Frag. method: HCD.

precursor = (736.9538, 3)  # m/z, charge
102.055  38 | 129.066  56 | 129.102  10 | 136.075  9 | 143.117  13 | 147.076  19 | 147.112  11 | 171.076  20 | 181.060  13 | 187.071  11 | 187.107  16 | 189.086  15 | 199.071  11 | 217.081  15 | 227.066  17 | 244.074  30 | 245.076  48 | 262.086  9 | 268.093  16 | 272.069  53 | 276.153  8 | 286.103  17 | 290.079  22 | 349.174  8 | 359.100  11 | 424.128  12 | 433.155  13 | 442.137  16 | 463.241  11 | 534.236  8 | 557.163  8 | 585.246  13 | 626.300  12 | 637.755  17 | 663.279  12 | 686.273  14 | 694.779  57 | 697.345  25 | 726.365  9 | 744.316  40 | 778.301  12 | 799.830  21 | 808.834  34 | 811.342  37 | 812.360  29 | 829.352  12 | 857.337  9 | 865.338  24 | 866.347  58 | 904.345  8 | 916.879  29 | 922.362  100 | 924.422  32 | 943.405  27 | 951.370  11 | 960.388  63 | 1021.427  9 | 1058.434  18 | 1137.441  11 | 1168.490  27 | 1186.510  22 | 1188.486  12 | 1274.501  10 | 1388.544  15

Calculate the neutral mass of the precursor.
2207.840 Da, found by subtracting 1.00728 from the m/z and multiplying the difference by 3.

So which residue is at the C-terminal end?
Residue: lysine (K).

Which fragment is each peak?
- y(1) +K, 147.112
- y(3) +C[Carbamidomethyl]R, 463.241
- y(4) +Y, 626.300
- y(5) +A, 697.345
- y(5)^2, 349.174
- y(6) +D, 812.360
- y(7) +M, 943.405
- y(8) +D, 1058.434
- y(10) +SE, 1274.501
- y(10)^2, 637.755
- y(11) +N, 1388.544
- y(11)^2, 694.779
- y(12)^2 +V, 744.316
- y(13)^2 +E, 808.834
- y(14)^2 +D, 866.347
- y(15)^2 +T, 916.879
- y(16)^2 +S, 960.388
- b(2) +EC[Carbamidomethyl], 290.079
- y(1)-H2O, 129.102
- y(9)-H2O^2, 585.246
- y(11)-NH3^2, 686.273
- y(13)-H2O^2, 799.830
- y(14)-H2O^2, 857.337
- y(16)-H2O^2, 951.370
- b(2)-H2O, 272.069
- b(3)-H2O, 359.100
- a(1), 102.055
- a(2), 262.086
- int(ST-H2O), 171.076
- int(DA), 187.071
- int(ST), 189.086
- int(TD-H2O), 199.071
- int(TD), 217.081
- int(DE-H2O), 227.066
- int(DE), 245.076
- int(STDE), 433.155
- Y immonium, 136.075

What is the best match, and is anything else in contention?
1. EC[Carbamidomethyl]STDEVNSEDMDAYC[Carbamidomethyl]RK, probability 0.99

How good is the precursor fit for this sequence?
Theory gives m/z 736.9541; the error is then -0.4 ppm.